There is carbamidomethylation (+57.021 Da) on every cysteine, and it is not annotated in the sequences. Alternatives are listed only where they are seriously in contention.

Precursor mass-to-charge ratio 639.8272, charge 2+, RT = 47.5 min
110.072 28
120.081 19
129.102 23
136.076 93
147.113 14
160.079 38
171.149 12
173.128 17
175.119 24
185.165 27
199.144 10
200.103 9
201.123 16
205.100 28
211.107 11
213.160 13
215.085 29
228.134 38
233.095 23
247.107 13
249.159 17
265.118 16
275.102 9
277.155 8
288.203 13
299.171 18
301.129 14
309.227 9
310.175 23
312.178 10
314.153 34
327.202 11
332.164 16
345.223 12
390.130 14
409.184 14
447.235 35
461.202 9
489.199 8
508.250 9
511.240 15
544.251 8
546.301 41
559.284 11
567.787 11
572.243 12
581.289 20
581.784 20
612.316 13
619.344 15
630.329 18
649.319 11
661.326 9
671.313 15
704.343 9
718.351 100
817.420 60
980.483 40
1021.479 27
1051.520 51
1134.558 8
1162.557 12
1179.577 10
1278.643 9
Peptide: VQAYVGDVHYK (0.99)
PTMs: none; Formula: C59H87N15O17; Monoisotopic mass: 1277.6404 Da; Matched intensity: 52%; Cleavages seen: 10 of 10; Taxon: Homo sapiens; Measured neutral mass: 1277.640 Da; Order not fixed by the main ion series: none
Marked peaks:
* 147.11 = y1
* 310.18 = y2
* 447.24 = y3
* 546.30 = y4
* 661.33 = y5
* 718.35 = y6
* 817.42 = y7
* 980.48 = y8
* 1051.52 = y9
* 1179.58 = y10
* 228.13 = b2
* 299.17 = b3
* 129.10 = y1-H2O
* 1162.56 = y10-NH3
* 581.29 = y10-H2O^2
* 581.78 = y10-NH3^2
* 211.11 = b2-NH3
* 1278.64 = precursor
* 200.10 = internal-QA
* 301.13 = internal-HY
* 409.18 = internal-GDVH
* 110.07 = imm H
* 136.08 = imm Y

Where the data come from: The sample was obtained from Homo sapiens. Fragmentation was done with HCD.